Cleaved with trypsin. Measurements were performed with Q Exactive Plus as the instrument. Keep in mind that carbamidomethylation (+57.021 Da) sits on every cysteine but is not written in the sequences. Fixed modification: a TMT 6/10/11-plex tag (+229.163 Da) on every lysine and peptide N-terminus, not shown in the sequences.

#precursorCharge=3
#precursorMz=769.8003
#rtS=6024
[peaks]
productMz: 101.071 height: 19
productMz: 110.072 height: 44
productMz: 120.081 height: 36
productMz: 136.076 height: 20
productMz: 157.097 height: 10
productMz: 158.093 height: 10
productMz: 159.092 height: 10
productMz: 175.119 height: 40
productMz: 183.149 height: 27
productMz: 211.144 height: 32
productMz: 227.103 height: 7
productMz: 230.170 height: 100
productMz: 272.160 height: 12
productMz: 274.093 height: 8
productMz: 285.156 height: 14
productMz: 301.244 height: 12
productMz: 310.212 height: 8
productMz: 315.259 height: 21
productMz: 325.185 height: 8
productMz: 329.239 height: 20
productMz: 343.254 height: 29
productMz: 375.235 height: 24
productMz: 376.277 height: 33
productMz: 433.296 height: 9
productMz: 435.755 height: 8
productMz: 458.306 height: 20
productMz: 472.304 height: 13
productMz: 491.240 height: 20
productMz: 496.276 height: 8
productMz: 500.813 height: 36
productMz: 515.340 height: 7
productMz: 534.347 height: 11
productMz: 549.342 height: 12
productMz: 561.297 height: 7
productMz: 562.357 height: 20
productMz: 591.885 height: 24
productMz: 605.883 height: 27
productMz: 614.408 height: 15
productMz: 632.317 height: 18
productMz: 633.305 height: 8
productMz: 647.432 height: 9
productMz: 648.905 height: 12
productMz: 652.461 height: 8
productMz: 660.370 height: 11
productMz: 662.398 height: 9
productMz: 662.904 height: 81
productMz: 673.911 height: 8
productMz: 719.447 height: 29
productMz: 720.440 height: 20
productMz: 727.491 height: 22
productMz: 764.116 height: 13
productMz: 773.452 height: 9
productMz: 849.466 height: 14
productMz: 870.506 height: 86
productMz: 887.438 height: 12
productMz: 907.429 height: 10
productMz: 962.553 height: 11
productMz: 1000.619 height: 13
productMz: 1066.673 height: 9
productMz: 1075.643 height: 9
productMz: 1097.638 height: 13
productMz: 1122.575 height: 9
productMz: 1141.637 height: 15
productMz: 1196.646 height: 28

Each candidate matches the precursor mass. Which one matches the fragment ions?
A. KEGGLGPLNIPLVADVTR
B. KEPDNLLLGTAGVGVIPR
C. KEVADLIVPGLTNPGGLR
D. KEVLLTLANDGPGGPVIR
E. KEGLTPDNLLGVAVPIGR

A fits best. Matching b and y ions: 15 for A, 1 for B, 1 for C, 1 for D and 1 for E.

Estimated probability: 99%
Peaks accounted for: y_1-NH3 = 158.093, y_1 = 175.119, intact tag = 230.170, GGLG internal = 285.156, PLV internal = 310.212, PLN internal = 325.185, y_3 = 375.235, y_8²⁺ = 435.755, b_5²⁺ = 472.304, PLVAD internal = 496.276, b_6²⁺ = 500.813, b_7²⁺ = 549.342, y_5 = 561.297, b_8²⁺ = 605.883, y_6 = 660.370, b_9²⁺ = 662.904, b_10²⁺ = 719.447, prec-NH3³⁺ = 764.116, y_7 = 773.452, y_8 = 870.506, b_6 = 1000.619, y_10 = 1097.638